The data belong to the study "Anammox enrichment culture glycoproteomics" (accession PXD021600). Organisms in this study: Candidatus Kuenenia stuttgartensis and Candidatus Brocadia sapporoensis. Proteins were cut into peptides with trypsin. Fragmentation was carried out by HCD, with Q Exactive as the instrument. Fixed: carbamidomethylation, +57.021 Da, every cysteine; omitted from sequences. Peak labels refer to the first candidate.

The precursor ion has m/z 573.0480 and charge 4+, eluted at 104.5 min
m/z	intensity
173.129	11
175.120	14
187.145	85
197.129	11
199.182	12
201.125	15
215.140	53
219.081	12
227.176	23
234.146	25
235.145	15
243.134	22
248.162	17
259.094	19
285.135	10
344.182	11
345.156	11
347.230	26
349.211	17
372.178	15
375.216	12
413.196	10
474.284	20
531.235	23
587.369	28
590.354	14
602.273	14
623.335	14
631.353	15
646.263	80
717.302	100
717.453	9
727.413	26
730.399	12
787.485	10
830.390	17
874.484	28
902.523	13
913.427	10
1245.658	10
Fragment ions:
| m/z | ion |
|---|---|
| 248.162 | y2 +TK |
| 349.211 | y3 +T |
| 590.354 | y5 +QI |
| 727.413 | y6 +H |
| 874.484 | y7 +F |
| 1245.658 | y10 +EEI |
| 623.335 | y10++ |
| 730.399 | y12++ +TL |
| 531.235 | b4 |
| 646.263 | b5 +D |
| 717.302 | b6 +A |
| 830.390 | b7 +I |
| 913.427 | b8-H2O |
| 219.081 | a2 |
| 187.145 | IT-CO internal |
| 197.129 | IT-H2O internal |
| 215.140 | IT internal |
| 243.134 | LE internal |
| 259.094 | EE internal |
| 285.135 | FH internal |
| 344.182 | TLE internal |
| 372.178 | LEE internal |
| 413.196 | FHQ internal |
Peptide: DMRQDAITLEEIFHQITTK [0.99]
Elemental formula: C99H161N27O33S
Matched intensity: 69%
Source protein: Putative ABC-type transport system (ATPase component) (KsCSTR_20420, Q1Q2T1)
Organism: Kuenenia stuttgartiensis
Observed mass: 2288.163 Da
Order not shown by the fragments: D1-Q4, T8-L9, E10-I12, Q15-I16, T18-K19